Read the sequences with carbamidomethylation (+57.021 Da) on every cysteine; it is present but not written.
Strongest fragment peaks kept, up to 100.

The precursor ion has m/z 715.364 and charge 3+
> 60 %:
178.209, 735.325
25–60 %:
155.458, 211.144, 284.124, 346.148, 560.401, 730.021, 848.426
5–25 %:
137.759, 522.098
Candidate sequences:
  DPAIVLLDEATSALDTNTER	0.60
Fragment assignments:
ion	m/z
y6	735.325
b3	284.124
y7	848.426

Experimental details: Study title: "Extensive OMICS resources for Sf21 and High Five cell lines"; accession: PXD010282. Species in the dataset: Spodoptera frugiperda and Trichoplusia ni. The digest was prepared with trypsin. These are deconvoluted peaks, so an ion of higher charge, the precursor included, can appear at its 1+ m/z.